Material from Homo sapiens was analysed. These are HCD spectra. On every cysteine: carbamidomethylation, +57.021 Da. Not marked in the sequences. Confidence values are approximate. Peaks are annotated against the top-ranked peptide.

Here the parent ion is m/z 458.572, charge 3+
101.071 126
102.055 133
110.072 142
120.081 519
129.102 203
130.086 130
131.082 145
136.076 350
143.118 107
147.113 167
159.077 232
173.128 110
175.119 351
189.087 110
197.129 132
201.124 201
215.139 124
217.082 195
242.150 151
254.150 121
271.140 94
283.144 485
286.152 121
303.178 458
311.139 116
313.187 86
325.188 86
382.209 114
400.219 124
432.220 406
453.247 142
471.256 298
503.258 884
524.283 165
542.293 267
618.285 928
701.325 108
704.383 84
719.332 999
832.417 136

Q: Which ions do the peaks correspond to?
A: 101.071 is Q immonium; 102.055 is E immonium; 131.082 is a2; 159.077 is b2; 173.128 is int. SL-CO; 175.119 is y1; 189.087 is int. TD-CO; 197.129 is int. IT-H2O; 201.124 is int. SL; 215.139 is int. IT; 217.082 is int. TD; 242.150 is int. LQ; 254.150 is b3-H2O; 271.140 is int. QAA; 286.152 is y2-NH3; 303.178 is y2; 313.187 is int. LQA; 382.209 is b4-H2O; 400.219 is b4; 432.220 is y3; 453.247 is b5-H2O; 471.256 is b5; 503.258 is y4; 524.283 is b6-H2O; 542.293 is b6; 618.285 is y5; 701.325 is y6-H2O; 719.332 is y6; 832.417 is y7

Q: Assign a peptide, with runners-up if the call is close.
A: ASLQAAITDAEQR - 99%

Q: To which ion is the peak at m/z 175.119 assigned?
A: It is y1 at m/z 175.119: the last residue (R), charge 1+.